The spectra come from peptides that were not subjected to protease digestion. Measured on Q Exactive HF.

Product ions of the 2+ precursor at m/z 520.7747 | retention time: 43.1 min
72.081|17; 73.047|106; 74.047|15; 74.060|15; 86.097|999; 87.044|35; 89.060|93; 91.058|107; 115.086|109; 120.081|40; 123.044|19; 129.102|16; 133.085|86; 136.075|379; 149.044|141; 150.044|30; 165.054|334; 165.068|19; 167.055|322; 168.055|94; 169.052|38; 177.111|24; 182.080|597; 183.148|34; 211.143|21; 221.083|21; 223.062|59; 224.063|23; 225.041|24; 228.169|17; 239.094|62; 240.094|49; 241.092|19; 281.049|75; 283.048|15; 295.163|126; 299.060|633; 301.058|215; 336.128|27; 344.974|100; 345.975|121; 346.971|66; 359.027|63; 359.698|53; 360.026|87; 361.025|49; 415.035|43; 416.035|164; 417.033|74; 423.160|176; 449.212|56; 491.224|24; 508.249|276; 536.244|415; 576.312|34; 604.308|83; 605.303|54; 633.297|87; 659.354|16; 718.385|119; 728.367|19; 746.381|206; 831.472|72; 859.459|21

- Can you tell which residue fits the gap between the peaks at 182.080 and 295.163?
  The interval measures 113.083 and matches leucine or isoleucine (L/I), residue mass 113.084.

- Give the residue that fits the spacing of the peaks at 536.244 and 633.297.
  The gap amounts to 97.053; the matching residue is proline (P) at residue mass 97.053.

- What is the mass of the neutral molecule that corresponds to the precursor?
  1039.535 Da, the result of (m/z minus 1.00728) times 2.

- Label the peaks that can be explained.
  a1 = 74.06 | imm(L/I) = 86.10 | imm(Y) = 136.08 | y1 = 182.08 | y2 = 295.16 | a5 = 508.25 | b5 = 536.24 | a6 = 605.30 | b6 = 633.30 | a7 = 718.39 | b7-18 = 728.37 | b7 = 746.38 | a8 = 831.47 | b8 = 859.46

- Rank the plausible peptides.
  TAHEPPLLY [0.98]

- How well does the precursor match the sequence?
  The deviation from the calculated m/z of 520.7742 is +1.0 ppm.